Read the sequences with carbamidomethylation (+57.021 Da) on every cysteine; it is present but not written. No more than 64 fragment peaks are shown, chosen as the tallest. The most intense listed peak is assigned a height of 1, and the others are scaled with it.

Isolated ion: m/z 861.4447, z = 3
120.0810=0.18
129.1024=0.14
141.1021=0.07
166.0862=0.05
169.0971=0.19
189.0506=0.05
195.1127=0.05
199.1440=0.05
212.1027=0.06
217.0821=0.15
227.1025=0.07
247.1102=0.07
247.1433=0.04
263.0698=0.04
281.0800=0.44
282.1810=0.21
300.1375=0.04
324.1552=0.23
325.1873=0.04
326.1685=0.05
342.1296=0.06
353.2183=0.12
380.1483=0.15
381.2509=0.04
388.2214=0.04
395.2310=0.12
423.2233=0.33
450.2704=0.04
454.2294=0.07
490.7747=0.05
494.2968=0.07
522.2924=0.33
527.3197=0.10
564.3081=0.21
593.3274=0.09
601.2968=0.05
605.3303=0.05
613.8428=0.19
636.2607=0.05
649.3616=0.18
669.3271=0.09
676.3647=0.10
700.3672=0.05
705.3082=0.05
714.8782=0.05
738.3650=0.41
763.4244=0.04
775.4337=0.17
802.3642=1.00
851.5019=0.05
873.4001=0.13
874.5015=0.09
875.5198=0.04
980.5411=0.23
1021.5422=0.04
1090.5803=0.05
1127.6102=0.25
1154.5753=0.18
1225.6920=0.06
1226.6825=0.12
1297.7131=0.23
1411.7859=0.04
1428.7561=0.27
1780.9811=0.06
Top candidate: KLIGDPNLEFVAMPALAPPEVVM(ox)D - 99%
Mods: oxidation on M23
Calculated monoisotopic mass: 2581.3172 Da
Precursor error: -1.9 ppm
Explained intensity: 85%
Bonds covered: 12 of 23
Protein match: GTP-binding nuclear protein Ran (RAN, P62826)
Location: 167-190
Species: Homo sapiens
Order not fixed by the main ion series: K1-D5, P6-L8, P14-L16, P19-V21, M23-D24
Fragment ions: 120.0810 = imm. F; 141.1021 = PA-CO internal; 169.0971 = PA internal; 195.1127 = PP internal; 199.1440 = VV internal; 212.1027 = PN internal; 217.0821 = y2-CH4SO; 227.1025 = PE internal; 247.1102 = VM(ox) internal; 247.1433 = FV internal; 263.0698 = y2-H2O; 281.0800 = y2; 282.1810 = PAL internal; 300.1375 = AMP internal; 324.1552 = PPE internal; 325.1873 = PNL internal; 326.1685 = PEV internal; 353.2183 = PALA internal; 380.1483 = y3; 423.2233 = PPEV internal; 450.2704 = PALAP internal; 454.2294 = PNLE internal; 490.7747 = b9(2+); 522.2924 = PPEVV internal; 527.3197 = b5; 564.3081 = b10(2+); 601.2968 = PNLEF internal; 605.3303 = b11-NH3(2+); 613.8428 = b11(2+); 649.3616 = b12(2+); 669.3271 = PPEVVM(ox) internal; 700.3672 = PNLEFV internal; 705.3082 = y6; 714.8782 = b13(2+); 738.3650 = y7-CH4SO; 802.3642 = y7; 851.5019 = b8; 873.4001 = y8; 980.5411 = b9; 1090.5803 = y11-CH4SO; 1127.6102 = b10; 1154.5753 = y11; 1226.6825 = b11; 1297.7131 = b12; 1428.7561 = b13; 1780.9811 = b17

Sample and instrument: The sample was sourced from Homo sapiens. Ions fragmented via HCD.